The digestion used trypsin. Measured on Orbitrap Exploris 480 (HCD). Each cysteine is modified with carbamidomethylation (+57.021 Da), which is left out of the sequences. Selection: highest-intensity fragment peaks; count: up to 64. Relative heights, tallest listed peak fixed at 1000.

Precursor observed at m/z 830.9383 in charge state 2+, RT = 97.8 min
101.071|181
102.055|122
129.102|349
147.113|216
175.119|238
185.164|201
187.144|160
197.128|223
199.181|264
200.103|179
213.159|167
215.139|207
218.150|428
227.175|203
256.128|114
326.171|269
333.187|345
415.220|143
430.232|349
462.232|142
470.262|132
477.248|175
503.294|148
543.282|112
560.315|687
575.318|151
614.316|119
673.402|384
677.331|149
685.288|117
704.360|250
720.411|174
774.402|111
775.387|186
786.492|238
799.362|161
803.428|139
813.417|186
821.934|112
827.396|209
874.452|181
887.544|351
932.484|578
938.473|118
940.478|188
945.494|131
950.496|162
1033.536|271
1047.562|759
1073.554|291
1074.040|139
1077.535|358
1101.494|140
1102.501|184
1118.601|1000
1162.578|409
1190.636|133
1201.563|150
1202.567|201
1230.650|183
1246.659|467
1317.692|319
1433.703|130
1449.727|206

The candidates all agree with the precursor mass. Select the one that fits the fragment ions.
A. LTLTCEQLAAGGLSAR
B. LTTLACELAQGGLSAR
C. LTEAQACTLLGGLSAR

Pick C, LTEAQACTLLGGLSAR. The number of matched b and y ions is 6 for A, 6 for B and 16 for C.

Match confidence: high, 99%
Fragment assignments:
y11+: 1118.601
y10+: 1047.562
y6+: 560.315
y12+: 1246.659
y7+: 673.402
y9+: 887.544
y3+: 333.187
y13+: 1317.692
b3-H2O+: 326.171
int LL-CO: 199.181
y1+: 175.119
y8+: 786.492
b2-H2O+: 197.128
b2+: 215.139
int LL: 227.175
imm(Q): 101.071
int AQ: 200.103
a2+: 187.144
y5+: 503.294
b4+: 415.220
imm(E): 102.055
b6+: 614.316
precursor-H2O++: 821.934
b5+: 543.282
y15++: 774.402
Another precursor seems to contribute: KISTSEEVAQVGTISANGDKQVGLDIAEAMQK/4 at m/z 830.18, with y1+ 147.113, y4+ 477.248, y6+ 677.331, b7+ 775.387, b8+ 874.452, b9+ 945.494, b10+ 1073.554